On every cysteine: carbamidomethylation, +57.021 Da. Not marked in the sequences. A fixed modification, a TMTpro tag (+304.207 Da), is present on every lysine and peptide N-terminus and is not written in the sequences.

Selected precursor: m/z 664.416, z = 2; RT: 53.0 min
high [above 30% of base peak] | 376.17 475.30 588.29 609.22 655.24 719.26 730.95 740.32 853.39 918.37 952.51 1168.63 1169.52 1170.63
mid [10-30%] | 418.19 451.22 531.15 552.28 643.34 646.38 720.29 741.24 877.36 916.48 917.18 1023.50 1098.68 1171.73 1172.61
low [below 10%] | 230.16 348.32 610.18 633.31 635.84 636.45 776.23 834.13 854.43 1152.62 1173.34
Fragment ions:
348.32 a1
376.17 b1
418.19 y5-H2O^2
451.22 y1
475.30 b2
552.28 y2
588.29 b3
609.22 y3
610.18 y3 isotope
655.24 p-H2O^2
719.26 b4
720.29 b4 isotope
740.32 y4
741.24 y4 isotope
776.23 b5
853.39 y5
854.43 y5 isotope
877.36 b6
952.51 y6
Possible peptides: {"AVLMGTK": "very strong"}
Chemical formula: C47[13C]14H108N10[15N]4O15S
Explained intensity: 53%
Bond coverage: 6 of 6
From protein: Perilipin-4 (PLIN4, Q96Q06)
Residues: 988-994
Order taken from the database: none

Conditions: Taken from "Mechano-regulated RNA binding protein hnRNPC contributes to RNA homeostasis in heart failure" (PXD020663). Derived from Homo sapiens. The digesting enzyme was trypsin. Mass spectrometer: Orbitrap Fusion Lumos. Fragmentation method: CID. Fragment tolerance: 0.5 m/z.